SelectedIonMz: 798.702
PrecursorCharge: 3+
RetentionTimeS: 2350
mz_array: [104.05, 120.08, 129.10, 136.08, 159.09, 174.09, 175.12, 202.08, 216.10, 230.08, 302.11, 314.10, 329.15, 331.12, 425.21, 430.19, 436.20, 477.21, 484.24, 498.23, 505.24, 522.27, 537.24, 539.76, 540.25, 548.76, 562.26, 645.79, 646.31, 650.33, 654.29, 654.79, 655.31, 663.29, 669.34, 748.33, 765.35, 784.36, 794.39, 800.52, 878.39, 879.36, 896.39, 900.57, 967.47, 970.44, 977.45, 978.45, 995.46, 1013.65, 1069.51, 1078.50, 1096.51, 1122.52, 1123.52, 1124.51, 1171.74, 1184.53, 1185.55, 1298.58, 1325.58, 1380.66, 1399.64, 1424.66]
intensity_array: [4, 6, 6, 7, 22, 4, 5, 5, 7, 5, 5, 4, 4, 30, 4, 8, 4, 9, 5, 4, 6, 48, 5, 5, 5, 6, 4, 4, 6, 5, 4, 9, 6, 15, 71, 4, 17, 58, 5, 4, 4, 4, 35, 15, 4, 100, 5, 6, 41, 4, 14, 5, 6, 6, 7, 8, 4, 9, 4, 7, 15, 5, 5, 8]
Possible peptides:
* NSPHTLDMVTNDVWDFPYSR (99%)
Modified residues: none | Elemental formula: C106H152N28O34S | Matched intensity: 87% | Bond coverage: 16 of 19 | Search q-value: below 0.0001 | From protein: Glycine dehydrogenase (decarboxylating) (gcvP, F0RED0) | Taxon: Cellulophaga lytica | Neutral mass: 2393.084 Da | Order taken from the database: N1-S2, P3-H4, Y18-S19
Peak identities: immonium M 104.05, immonium F 120.08, immonium Y 136.08, immonium W 159.09, a2 174.09, y1 175.12, b2 202.08, TN internal 216.10, ND internal 230.08, WD internal 302.11, NDV internal 329.15, TND internal 331.12, y3 425.21, VTND internal 430.19, b4 436.20, y7-NH3++ 477.21, b9++ 498.23, y4-NH3 505.24, y4 522.27, b5 537.24, b10-H2O++ 539.76, b10-NH3++ 540.25, b10++ 548.76, b6 650.33, b12-H2O++ 654.29, b12-NH3++ 654.79, b12++ 663.29, y5 669.34, b7-NH3 748.33, b7 765.35, y6 784.36, b8-H2O 878.39, b8-NH3 879.36, b8 896.39, a9 967.47, y7 970.44, b9-H2O 977.45, b9-H2O 13C 978.45, b9 995.46, y8 1069.51, b10-H2O 1078.50, b10 1096.51, y9 1184.53, y10 1298.58, b12 1325.58, y11 1399.64, b13 1424.66

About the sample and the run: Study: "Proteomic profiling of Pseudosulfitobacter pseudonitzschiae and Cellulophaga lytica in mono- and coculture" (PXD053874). The study's record names Cellulophaga lytica and Pseudosulfitobacter pseudonitzschiae. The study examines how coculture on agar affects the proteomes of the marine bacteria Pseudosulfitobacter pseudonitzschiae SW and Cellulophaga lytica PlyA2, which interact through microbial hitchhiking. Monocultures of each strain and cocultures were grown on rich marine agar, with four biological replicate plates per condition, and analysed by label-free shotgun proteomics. The digestion used trypsin. Acquired on Orbitrap Exploris 480 with HCD.